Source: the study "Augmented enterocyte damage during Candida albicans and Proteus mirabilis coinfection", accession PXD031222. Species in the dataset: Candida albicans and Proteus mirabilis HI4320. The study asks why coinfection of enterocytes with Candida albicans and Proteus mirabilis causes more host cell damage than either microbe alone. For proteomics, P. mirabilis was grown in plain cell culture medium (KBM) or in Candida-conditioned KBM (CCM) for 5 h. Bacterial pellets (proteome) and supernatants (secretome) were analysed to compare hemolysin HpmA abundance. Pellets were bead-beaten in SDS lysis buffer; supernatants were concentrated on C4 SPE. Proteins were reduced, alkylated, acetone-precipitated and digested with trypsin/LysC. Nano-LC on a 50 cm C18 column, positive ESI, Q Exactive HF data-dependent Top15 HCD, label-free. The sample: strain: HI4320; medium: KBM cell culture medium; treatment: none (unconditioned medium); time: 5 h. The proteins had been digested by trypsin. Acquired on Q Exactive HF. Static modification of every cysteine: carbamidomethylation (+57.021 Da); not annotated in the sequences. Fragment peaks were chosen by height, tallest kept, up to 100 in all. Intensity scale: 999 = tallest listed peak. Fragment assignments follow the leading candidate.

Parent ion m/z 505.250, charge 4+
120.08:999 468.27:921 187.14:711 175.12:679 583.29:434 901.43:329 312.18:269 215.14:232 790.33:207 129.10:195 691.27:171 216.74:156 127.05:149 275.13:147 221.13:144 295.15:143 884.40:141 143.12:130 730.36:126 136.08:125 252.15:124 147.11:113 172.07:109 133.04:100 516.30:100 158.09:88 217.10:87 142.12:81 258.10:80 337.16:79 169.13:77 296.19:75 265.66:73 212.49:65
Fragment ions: y1 +R = 175.12, y2 +H = 312.18, y4 +GV = 468.27, y5 +D = 583.29, y6 +F = 730.36, y8 +GN = 901.43, b3 +AQH = 337.16, b6 +HGC = 691.27, b7 +V = 790.33, y1-NH3 = 158.09, y2-NH3 = 295.15, y8-NH3 = 884.40, int GN = 172.07, int LT-CO = 187.14, int LT = 215.14, int HH = 275.13, imm F = 120.08, imm C(cam) = 133.04
Candidate peptides:
#1 AQHHGCVLTIGNFDGVHR (99%)
Mods: only the fixed ones
Chemical formula: C86H132N30O25S
Calculated monoisotopic mass: 2016.9701 Da
Backbone bonds with an ion: 9 of 17
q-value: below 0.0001
Species: Proteus mirabilis
Precursor neutral mass: 2016.971 Da